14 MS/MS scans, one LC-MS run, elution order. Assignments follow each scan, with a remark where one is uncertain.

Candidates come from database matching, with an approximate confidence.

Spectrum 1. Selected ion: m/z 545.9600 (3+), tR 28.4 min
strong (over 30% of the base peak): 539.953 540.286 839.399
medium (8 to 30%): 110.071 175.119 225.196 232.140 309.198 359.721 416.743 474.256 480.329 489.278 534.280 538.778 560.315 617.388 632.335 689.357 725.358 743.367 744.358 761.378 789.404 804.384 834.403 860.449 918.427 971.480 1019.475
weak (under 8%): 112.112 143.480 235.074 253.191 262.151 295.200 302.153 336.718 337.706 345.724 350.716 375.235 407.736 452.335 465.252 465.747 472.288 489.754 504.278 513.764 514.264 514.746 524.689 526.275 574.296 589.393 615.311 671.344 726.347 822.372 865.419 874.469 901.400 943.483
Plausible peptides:
  [+26.0157]-RLLAHTNDEATNVR: 0.75
Interpreted peaks: precursor-NH3+++ (540.29) | precursor-H2O+++ (539.95) | b4 (480.33) | y7 (804.38) | y8 (918.43) | b5 (617.39) | y6 (689.36) | y5 (560.32) | b5++ (309.20) | b8++ (474.26) | immonium H (110.07) | y1 (175.12) | b6++ (359.72) | y9 (1019.48) | y4 (489.28) | b9++ (538.78) | b7++ (416.74) | b7-H2O++ (407.74) | a4 (452.34) | b10++ (574.30) | b6-H2O++ (350.72) | b8-NH3++ (465.75) | b8-H2O++ (465.25) | y6-H2O (671.34) | a5 (589.39) | y8-NH3 (901.40)

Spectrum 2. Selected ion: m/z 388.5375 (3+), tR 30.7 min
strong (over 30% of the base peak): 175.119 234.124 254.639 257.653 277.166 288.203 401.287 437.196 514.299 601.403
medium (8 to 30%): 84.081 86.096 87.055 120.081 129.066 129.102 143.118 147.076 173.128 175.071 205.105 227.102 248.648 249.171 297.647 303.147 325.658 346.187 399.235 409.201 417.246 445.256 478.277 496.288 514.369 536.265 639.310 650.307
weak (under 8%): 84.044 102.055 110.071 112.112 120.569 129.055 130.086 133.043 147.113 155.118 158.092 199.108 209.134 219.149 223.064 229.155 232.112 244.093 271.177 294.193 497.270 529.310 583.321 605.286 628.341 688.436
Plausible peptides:
  [+26.0157]-IHC[+57.0215]VNPEIR: 0.85
Mass error: -0.9 ppm | Bond coverage: 7 of 8
Interpreted peaks: y4 (514.30) | y2 (288.20) | y4++ (257.65) | b3 (437.20) | b2 (277.17) | y1 (175.12) | y3 (417.25) | a2 (249.17) | immonium L/I (86.10) | y3-H2O (399.24) | b4 (536.27) | b5 (650.31) | a3 (409.20) | y4-H2O (496.29) | int PE (227.10) | y4-H2O++ (248.65) | b5++ (325.66) | immonium N (87.06) | y2-NH3 (271.18) | immonium C(cam) (133.04) | y5 (628.34) | int PE-CO (199.11) | y1-NH3 (158.09) | immonium E-H2O (84.04) | immonium E (102.06) | immonium H (110.07) | y4-NH3 (497.27) | a1 (112.11)

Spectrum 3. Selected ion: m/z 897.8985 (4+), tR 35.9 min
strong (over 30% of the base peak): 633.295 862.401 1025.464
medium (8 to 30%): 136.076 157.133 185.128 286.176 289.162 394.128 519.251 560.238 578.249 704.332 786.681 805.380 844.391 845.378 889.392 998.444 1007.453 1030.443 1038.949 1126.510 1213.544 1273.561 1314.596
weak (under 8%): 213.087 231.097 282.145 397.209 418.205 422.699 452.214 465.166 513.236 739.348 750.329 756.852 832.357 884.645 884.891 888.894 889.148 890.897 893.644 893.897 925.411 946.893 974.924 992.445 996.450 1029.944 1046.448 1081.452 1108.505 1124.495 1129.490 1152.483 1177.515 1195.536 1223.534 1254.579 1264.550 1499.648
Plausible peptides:
  ALTEM[+31.9898]PDYQAADERPNNQPTTSTYGTANTENR: 0.90
Mass error: -1.6 ppm | Bond coverage: 19 of 31
Interpreted peaks: y8 (862.40) | y9 (1025.46) | y5 (633.30) | y6 (704.33) | immonium Y (136.08) | b18++ (1038.95) | y7 (805.38) | y10 (1126.51) | b5 (578.25) | a2 (157.13) | int TEM[+31.9898] (394.13) | y8-H2O (844.39) | y11 (1213.54) | b5-H2O (560.24) | y8-NH3 (845.38) | b23-H2O++ (1273.56) | b2 (185.13) | y9-H2O (1007.45) | b18-NH3++ (1030.44) | y2 (289.16) | y12 (1314.60) | y4 (519.25) | b3 (286.18) | int TE (231.10) | b4-H2O (397.21) | y9++ (513.24) | precursor-NH3++++ iso1 (893.90) | y10-H2O (1108.51) | y11-H2O (1195.54) | y3 (418.21) | int PD (213.09) | b11 (1223.53) | b18-H2O++ (1029.94) | b17++ (974.92) | b20-NH3++ (1129.49) | b9 (1081.45) | b10 (1152.48) | y8-H2O++ (422.70) | a10 (1124.50) | y23++ (1254.58) | y14++ (756.85) | precursor-NH3++++ (893.64)

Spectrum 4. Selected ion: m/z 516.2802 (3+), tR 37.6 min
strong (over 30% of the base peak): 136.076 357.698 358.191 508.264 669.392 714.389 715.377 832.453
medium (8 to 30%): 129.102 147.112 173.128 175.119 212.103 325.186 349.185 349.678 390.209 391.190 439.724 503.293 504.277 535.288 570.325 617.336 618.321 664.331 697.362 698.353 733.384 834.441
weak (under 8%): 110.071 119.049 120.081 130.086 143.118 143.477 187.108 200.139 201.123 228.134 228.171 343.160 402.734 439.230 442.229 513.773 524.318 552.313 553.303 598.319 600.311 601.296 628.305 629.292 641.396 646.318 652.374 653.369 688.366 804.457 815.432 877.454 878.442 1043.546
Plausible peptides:
  VKNLDVYPN[+0.9840]ISQR: 0.60
  VKNLDVYPNISQR selected as M+1: 0.20
  VKNLDVYPNISQ[+0.9840]R: 0.15
Interpreted peaks for the leading candidate: immonium Y (136.08) | y6 (715.38) | b6 (669.39) | y6++ (358.19) | b7 (832.45) | y3 (390.21) | y5 (618.32) | b5 (570.33) | y4 (503.29) | y6-NH3 (698.35) | b3-NH3 (325.19) | y1 (175.12) | y6-H2O (697.36) | int IS-CO (173.13) | y7++ (439.72) | y6-H2O++ (349.19) | y6-NH3++ (349.68) | int NLDV (442.23) | b6-NH3 (652.37) | y5-H2O (600.31) | int NL (228.13) | y7 (878.44) | int IS (201.12) | int NLD (343.16) | y5-NH3 (601.30) | b7-NH3 (815.43) | a7 (804.46) | b2 (228.17) | b5-NH3 (553.30) | b5-H2O (552.31) | int NL-CO (200.14) | a6 (641.40) | b9-H2O++ (513.77)

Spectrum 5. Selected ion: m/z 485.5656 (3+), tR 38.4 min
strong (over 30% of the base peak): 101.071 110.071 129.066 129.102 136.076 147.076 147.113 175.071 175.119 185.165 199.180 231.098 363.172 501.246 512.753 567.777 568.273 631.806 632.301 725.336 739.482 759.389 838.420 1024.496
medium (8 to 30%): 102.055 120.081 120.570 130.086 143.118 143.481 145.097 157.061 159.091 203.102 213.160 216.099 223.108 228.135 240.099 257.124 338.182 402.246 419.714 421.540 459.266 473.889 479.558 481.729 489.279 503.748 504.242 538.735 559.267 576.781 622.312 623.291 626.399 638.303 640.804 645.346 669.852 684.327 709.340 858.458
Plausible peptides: none found

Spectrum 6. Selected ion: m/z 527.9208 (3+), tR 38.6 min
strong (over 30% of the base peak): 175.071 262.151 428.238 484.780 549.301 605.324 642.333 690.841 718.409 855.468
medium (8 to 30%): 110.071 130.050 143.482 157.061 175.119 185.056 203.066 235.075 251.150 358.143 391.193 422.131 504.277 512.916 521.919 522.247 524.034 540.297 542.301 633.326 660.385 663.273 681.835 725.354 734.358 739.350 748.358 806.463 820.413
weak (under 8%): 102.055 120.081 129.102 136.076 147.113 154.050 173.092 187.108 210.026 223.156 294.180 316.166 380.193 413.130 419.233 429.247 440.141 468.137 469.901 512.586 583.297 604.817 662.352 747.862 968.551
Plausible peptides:
  DSNGE[-18.0106]EIHLTLESR: 0.50
  DSNGEE[-18.0106]IHLTLESR: 0.35
Localization is not certain.
Interpreted peaks for the leading candidate: y5 (605.32) | y6 (718.41) | y7++ (428.24) | a2 (175.07) | y7 (855.47) | y9++ (549.30) | y2 (262.15) | y8++ (484.78) | y4 (504.28) | y12-NH3++ (681.84) | y9-H2O++ (540.30) | b2 (203.07) | precursor-NH3+++ (522.25) | y3 (391.19) | immonium H (110.07) | y1 (175.12) | int IH (251.15) | precursor-H2O+++ (521.92) | b2-H2O (185.06) | y13-NH3++ (725.35) | y11++ (633.33) | b5-NH3 (468.14) | y8 (968.55) | y10++ (604.82) | y7-H2O++ (419.23) | int IH-CO (223.16) | immonium E (102.06) | int EIH (380.19)

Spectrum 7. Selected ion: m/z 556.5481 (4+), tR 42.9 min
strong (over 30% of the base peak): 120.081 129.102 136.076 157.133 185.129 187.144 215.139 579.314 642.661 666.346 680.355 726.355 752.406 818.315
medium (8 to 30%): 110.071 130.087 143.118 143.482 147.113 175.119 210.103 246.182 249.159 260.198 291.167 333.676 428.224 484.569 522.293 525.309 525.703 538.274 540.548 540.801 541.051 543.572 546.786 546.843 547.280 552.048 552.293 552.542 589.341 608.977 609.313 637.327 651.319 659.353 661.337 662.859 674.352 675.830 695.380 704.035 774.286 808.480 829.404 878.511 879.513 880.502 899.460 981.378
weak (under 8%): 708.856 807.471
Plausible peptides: no peptide assigned

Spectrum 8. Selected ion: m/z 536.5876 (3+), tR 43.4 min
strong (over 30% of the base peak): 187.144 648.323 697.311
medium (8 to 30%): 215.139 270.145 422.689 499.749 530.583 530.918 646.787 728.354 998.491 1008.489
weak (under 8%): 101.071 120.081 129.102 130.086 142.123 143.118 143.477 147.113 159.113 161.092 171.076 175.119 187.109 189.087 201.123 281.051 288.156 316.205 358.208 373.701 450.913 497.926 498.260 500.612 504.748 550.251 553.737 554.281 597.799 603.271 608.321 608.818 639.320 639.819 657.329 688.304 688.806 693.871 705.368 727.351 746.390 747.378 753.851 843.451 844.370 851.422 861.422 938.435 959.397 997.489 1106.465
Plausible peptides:
  TLTSVFDYRS[+79.9663]PNK: 0.99
Mass error: +1.1 ppm | Bond coverage: 9 of 12
Interpreted peaks: a2 (187.14) | y11++ (697.31) | y11-H3PO4++ (648.32) | b2 (215.14) | y10++ (646.79) | precursor-H2O+++ iso1 (530.92) | precursor-H2O+++ (530.58) | y6++ (422.69) | y8-H3PO4 (1008.49) | int TSV-H2O (270.15) | y10-H3PO4++ (597.80) | y3 (358.21) | y8++ (553.74) | y1-H2O (129.10) | y6-H3PO4 (746.39) | immonium F (120.08) | y9++ (603.27) | y7-H3PO4 (861.42) | y6-H3PO4++ (373.70) | y8-H3PO4++ (504.75) | int TS (189.09) | y11-H2O++ iso1 (688.81) | y1 (147.11) | y8 (1106.47) | y11-H2O++ (688.30) | y12++ (753.85) | y6 (844.37) | y9-H3PO4++ (554.28) | int SV-CO (159.11) | int TS-CO (161.09) | int TSV (288.16) | y1-NH3 (130.09) | y7 (959.40) | int TS-H2O (171.08) | int SV (187.11)

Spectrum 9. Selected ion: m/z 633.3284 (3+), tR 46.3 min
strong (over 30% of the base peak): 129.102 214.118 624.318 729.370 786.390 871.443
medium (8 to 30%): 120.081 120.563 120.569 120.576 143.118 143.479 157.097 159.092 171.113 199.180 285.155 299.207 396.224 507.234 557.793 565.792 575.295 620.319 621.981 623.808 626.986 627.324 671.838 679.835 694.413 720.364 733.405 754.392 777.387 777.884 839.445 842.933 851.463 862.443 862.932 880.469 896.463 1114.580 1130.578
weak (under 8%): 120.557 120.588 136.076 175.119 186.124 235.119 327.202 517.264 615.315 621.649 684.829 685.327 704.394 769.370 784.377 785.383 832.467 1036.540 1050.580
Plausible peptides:
  GVGLNVNNPH[+15.9949]FLIM[+15.9949]QGR: 0.70
Interpreted peaks: y13++ (786.39) | y15++ (871.44) | a2 (129.10) | y12++ (729.37) | b3 (214.12) | y11++ (679.84) | y13-NH3++ (777.88) | int GL-CO (143.12) | a4 (299.21) | y15-NH3++ (862.93) | b2 (157.10) | precursor-H2O+++ (627.32) | y9 (1130.58) | y13-CH4SO++ (754.39) | y15-CH4SO++ (839.45) | y6 (733.41) | y14++ (842.93) | immonium F (120.08) | y7 (880.47) | y9++ (565.79) | y4 (507.23) | int GLN (285.16) | y5 (620.32) | int GL (171.11) | y1 (175.12) | a3 (186.12) | b4 (327.20) | y8++ (517.26)

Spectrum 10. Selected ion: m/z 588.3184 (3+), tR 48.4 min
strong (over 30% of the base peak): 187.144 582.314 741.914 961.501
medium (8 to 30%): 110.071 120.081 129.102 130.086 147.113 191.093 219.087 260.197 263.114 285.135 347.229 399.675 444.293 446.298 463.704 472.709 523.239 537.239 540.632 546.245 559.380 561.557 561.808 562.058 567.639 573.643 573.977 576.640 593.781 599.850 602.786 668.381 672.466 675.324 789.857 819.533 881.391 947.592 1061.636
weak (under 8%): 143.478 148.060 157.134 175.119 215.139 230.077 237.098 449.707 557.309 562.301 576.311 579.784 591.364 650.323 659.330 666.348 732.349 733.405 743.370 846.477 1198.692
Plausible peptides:
  [+42.0106]-THFHHNQFIIVSLK: 0.75
Interpreted peaks: precursor-H2O+++ (582.31) | y12++ (741.91) | y1 (147.11) | y13+++ (540.63) | y7 (819.53) | y6 (672.47) | y5 (559.38) | b7-H2O++ (463.70) | y10++ (599.85) | immonium F (120.08) | b2-H2O (263.11) | y1-H2O (129.10) | immonium H (110.07) | y3 (347.23) | b8++ (546.25) | b8-H2O++ (537.24) | b9++ (602.79) | b9-H2O++ (593.78) | y1-NH3 (130.09) | y11++ (668.38) | y9 (1061.64) | b6-H2O++ (399.68) | y8 (947.59) | b7++ (472.71) | y2 (260.20) | int HF (285.14) | y4 (446.30) | y4-NH3++ (215.14) | y10 (1198.69) | b10++ (659.33) | b10-H2O++ (650.32) | b12-H2O++ (743.37) | y12-NH3++ (733.41)

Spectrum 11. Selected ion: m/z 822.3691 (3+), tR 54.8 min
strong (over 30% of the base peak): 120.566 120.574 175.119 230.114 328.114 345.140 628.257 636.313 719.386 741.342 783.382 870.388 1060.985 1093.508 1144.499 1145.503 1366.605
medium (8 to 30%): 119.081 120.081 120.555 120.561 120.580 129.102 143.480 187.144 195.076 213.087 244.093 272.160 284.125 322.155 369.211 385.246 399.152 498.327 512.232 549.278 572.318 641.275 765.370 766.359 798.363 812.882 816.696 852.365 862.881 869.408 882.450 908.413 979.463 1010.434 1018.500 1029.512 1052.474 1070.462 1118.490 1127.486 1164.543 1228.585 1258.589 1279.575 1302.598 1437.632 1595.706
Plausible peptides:
  TQDPDAIEGTASDANN[-17.0265]VFSNLM[+15.9949]R: 0.65
  TQDPDAIEGTASDAN[-17.0265]NVFSNLM[+15.9949]R: 0.05
Localization is not certain.
Interpreted peaks for the leading candidate: y6 (783.38) | b7 (741.34) | b3 (345.14) | b2 (230.11) | y5 (636.31) | y20++ (1060.99) | b6 (628.26) | y12 (1366.61) | b8 (870.39) | y6-CH4SO (719.39) | y9 (1093.51) | y1 (175.12) | b3-NH3 (328.11) | y11 (1279.58) | y6-NH3 (766.36) | y7 (882.45) | y6-H2O (765.37) | int PDA (284.13) | y5-CH4SO (572.32) | y2 (322.16) | y21++ (1118.49) | int DPDA (399.15) | y9-CH4SO (1029.51) | y20-NH3++ (1052.47) | y13 (1437.63) | immonium F (120.08) | int QD (244.09) | y10 (1164.54) | y15++ (798.36) | y15 (1595.71) | y4 (549.28) | y8 (979.46) | y16++ (862.88) | b10-H2O (1010.43) | precursor-NH3+++ (816.70) | b2-NH3 (213.09) | b8-H2O (852.37)

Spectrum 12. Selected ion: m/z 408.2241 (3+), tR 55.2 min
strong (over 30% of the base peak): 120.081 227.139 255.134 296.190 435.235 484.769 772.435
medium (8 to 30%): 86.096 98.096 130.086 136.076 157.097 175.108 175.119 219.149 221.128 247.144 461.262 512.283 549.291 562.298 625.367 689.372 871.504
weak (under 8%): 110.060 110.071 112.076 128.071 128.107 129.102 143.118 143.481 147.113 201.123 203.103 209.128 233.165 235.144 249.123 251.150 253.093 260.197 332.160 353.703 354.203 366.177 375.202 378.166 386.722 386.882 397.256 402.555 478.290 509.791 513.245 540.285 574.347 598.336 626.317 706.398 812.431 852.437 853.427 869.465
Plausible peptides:
  [+26.0157]-VEVYDIFRR: 0.85
Mass error: -0.1 ppm | Bond coverage: 7 of 8
Interpreted peaks: y7++ (484.77) | y4++ (296.19) | a2 (227.14) | immonium F (120.08) | y6++ (435.24) | b2 (255.13) | y1 (175.12) | y8++ (549.29) | a1 (98.10) | immonium Y (136.08) | y5-NH3 (689.37) | immonium L/I (86.10) | y3-NH3 (461.26) | y6-NH3 (852.44) | b3 (354.20) | y8-H2O++ (540.29) | y5++ (353.70) | y3 (478.29) | y4-NH3 (574.35) | y6 (869.47) | y5 (706.40) | int VYD (378.17)

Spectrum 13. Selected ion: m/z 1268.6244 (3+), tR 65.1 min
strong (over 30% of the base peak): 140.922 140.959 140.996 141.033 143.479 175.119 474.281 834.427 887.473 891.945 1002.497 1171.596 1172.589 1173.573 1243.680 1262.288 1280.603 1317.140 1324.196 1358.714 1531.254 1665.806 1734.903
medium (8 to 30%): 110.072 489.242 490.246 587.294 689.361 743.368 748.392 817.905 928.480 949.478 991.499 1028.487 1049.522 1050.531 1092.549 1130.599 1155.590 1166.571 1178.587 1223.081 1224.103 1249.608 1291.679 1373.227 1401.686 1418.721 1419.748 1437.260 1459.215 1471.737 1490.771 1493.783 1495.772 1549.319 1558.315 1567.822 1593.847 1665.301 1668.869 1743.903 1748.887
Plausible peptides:
  ATDLRADLLSDVSNYISADDTAHDLKDANIDWLR selected as M+1: 0.90
Bond coverage: 16 of 33
Interpreted peaks: y31+++ (1172.59) | y3 (474.28) | y10 (1243.68) | precursor-H2O+++ (1262.29) | b31++ iso1 (1665.81) | y7 (887.47) | b11 (1171.60) | y1 (175.12) | y8 (1002.50) | y15++ (891.95) | b24++ (1280.60) | y11 (1358.71) | y14++ (834.43) | y9 (1130.60) | y12 (1495.77) | b7 (743.37) | b31++ (1665.30) | b23++ (1223.08) | b14 (1471.74) | y20++ (1166.57) | y12++ (748.39) | immonium H (110.07) | y18++ (1028.49) | b15++ (817.91)

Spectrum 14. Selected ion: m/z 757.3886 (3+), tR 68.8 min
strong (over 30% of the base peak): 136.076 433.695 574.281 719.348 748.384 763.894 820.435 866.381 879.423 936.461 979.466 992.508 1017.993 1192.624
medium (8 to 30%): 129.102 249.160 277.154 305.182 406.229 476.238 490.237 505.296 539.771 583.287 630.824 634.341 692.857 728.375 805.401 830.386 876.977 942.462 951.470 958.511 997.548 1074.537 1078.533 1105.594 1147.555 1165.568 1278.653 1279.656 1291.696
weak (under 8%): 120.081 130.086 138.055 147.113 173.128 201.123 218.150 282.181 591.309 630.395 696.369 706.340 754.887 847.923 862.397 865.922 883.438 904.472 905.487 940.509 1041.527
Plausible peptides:
  GVRD[+57.0215]YAM[+15.9949]IVSLLMNEVTSAK: 0.45
  [+57.0215]-GVRDYAM[+15.9949]IVSLLMNEVTSAK: 0.25
Localization is not certain.
Interpreted peaks for the leading candidate: b7 (866.38) | y8 (879.42) | y11 (1192.62) | y9 (992.51) | b7++ (433.70) | b8 (979.47) | y7 (748.38) | b10-H2O++ (574.28) | immonium Y (136.08) | b6 (719.35) | b18-H2O++ (1017.99) | b8++ (490.24) | b10-H2O (1147.56) | y4 (406.23) | b10++ (583.29) | b9++ (539.77) | b9 (1078.53) | b11-H2O++ (630.82) | y10 (1105.59) | y3 (305.18) | b11 iso1 (1279.66) | b11 (1278.65) | y12 (1291.70) | y5 (505.30) | b10 (1165.57) | y6 (634.34) | a8 (951.47) | a2 (129.10) | b15++ (883.44) | y1 (147.11) | y8-NH3 (862.40) | b12++ (696.37) | y2 (218.15) | y1-NH3 (130.09) | y2-NH3 (201.12)

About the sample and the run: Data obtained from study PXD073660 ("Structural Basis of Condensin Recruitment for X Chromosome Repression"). The analysed material came from Caenorhabditis elegans. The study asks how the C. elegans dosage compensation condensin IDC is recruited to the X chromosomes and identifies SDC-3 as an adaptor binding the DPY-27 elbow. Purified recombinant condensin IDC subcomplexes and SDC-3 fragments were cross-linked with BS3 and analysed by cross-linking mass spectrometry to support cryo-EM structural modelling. Sample conditions: treatment: BS3 cross-linking; dose: 0.5 mM BS3; extract: in-gel trypsin digest of cross-linked bands. Proteolysis was carried out with trypsin. The instrument in this experiment was Orbitrap Ascend.